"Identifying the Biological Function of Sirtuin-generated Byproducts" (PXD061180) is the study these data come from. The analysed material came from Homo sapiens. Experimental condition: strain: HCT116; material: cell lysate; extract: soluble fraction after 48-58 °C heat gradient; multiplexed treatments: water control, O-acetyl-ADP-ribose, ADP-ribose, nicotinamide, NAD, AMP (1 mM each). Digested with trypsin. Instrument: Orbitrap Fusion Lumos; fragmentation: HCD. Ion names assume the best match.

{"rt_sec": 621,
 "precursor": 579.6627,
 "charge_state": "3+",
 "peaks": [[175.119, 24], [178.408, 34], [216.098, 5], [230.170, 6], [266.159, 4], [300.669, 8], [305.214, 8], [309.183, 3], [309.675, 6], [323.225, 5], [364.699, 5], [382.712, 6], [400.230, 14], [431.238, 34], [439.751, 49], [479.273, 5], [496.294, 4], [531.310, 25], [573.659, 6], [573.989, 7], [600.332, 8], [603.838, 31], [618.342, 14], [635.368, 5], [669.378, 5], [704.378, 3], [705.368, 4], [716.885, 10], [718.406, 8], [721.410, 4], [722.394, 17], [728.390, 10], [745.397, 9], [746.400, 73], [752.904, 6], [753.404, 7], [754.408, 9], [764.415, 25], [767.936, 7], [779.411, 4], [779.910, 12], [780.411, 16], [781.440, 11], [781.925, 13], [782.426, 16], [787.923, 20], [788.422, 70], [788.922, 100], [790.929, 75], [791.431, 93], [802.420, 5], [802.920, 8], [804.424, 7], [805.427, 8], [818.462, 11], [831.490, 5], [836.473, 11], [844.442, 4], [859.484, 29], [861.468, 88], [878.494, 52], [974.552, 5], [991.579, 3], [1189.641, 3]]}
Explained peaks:
mz,ion
175.119,y1+
400.230,y3+
781.440,y6+
878.494,y7+
439.751,y7++
991.579,y8+
496.294,y8++
603.838,y10++
531.310,b2+
618.342,b3+
746.400,b4+
859.484,b5+
669.378,b9++
764.415,y6-NH3+
382.712,y6-NH3++
861.468,y7-NH3+
431.238,y7-NH3++
974.552,y8-NH3+
1189.641,y10-NH3+
600.332,b3-H2O+
728.390,b4-H2O+
718.406,a4+
831.490,a5+
573.659,precursor-H2O+++
573.989,precursor-NH3+++
216.098,internal SQ
479.273,internal PPQR
305.214,cleaved tag
Best match: [TMTpro]-PESQIPPQRPQR - 0.99
Explained intensity: 47% | Backbone bonds with an ion: 7 of 11 | Protein: Ras GTPase-activating protein-binding protein 1 (G3BP1, Q13283) | Protein positions: 288-299 | Precursor neutral mass: 1735.966 Da | Order not fixed by the main ion series: P1-E2, P7-R9, P10-Q11